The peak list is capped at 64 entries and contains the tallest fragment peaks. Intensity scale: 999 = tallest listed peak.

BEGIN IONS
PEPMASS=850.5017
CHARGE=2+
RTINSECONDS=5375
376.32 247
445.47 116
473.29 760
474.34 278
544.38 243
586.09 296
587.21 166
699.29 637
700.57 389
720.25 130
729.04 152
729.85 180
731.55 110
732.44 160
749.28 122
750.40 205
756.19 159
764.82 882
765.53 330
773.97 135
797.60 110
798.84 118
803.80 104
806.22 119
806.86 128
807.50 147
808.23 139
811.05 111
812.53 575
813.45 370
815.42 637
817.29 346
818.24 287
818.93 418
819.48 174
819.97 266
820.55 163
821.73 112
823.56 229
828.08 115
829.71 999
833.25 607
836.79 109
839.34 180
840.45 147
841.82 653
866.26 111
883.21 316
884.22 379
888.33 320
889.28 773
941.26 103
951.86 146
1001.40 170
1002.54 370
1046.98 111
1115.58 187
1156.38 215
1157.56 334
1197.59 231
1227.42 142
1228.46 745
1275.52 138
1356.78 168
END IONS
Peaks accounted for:
376.32	y1
473.29	y2
544.38	y3
817.29	y6
888.33	y7
1001.40	y8
586.09	b4
699.29	b5
812.53	b6
883.21	b7
1156.38	b10
1227.42	b11 or y10
841.82	p-H2O++
474.34	y2 13C
813.45	b6 13C
Leading candidate: [TMT6plex]-DGALLIAGSEAPK[TMT6plex]
Probability: 99%
Modifications: a TMT 6/10/11-plex tag on the N-terminus and a TMT 6/10/11-plex tag on K13; Calculated monoisotopic mass: 1698.9922 Da; Precursor mass error: -2.0 ppm; Cleavages seen: 7 of 12; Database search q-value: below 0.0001; Species: Mus musculus; Neutral mass: 1698.989 Da; Order taken from the database: D1-L4, G8-E10

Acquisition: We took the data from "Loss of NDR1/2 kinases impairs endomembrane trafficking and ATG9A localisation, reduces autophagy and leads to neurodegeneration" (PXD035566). In terms of species, the sample is from Mus musculus. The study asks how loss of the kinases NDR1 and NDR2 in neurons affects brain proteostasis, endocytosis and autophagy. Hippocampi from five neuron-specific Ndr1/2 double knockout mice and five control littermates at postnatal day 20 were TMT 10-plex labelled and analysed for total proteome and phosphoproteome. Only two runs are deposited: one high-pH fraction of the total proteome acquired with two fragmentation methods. Experimental condition: strain: C57BL/6J background; material: hippocampus; time: postnatal day 20; extract: total proteome (phospho-enrichment flow-through), high-pH reversed-phase fraction; tmt mix: 5 control and 5 Ndr1/2 double knockout hippocampi; fraction: high-pH fraction 4. The proteins had been digested by trypsin. Measured on Orbitrap Eclipse (CID). The fragment scans are low resolution (about ±0.5 m/z).